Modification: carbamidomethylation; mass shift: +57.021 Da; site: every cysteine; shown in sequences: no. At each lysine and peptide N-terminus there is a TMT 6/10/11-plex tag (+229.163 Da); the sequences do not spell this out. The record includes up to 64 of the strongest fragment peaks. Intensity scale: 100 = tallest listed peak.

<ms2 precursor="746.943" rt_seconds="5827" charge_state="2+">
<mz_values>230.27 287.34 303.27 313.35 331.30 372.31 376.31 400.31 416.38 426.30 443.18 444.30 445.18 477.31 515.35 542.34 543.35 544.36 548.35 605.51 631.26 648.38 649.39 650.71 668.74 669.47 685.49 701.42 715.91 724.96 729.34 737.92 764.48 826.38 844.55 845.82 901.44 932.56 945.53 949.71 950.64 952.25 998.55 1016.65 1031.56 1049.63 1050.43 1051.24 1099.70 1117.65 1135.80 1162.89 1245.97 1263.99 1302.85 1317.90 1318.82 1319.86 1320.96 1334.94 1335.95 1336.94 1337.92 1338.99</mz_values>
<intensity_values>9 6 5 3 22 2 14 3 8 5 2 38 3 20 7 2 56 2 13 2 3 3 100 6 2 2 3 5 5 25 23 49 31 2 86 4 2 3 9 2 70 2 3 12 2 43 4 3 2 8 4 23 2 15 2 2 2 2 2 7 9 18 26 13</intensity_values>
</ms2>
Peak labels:
376.31: y1
477.31: y2
548.35: y3
649.39: y4
764.48: y5
950.64: y6
1049.63: y7
1162.89: y8
331.30: b1
444.30: b2
543.35: b3
729.34: b4
844.55: b5
945.53: b6
1016.65: b7
1117.65: b8
932.56: y6-H2O
1031.56: y7-H2O
426.30: b2-H2O
998.55: b7-H2O
1099.70: b8-H2O
303.27: a1
416.38: a2
515.35: a3
701.42: a4
737.92: p-H2O 2+
445.18: b2 iso1
544.36: b3 iso1
Proposed peptide: TIVWDTATK, 0.99
Calculated monoisotopic mass: 1491.8703 Da; Share of listed intensity explained: 77%; Order taken from the database: none

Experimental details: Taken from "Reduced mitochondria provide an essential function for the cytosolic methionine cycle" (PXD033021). This sample is of Paratrimastix pyriformis origin. Sample details: material: cells; tmt channels: differential centrifugation subcellular fractions (LOPIT). Digestion enzyme: trypsin. Instrument = Orbitrap Fusion; fragmentation = CID. The fragment scans are low resolution (about ±0.5 m/z).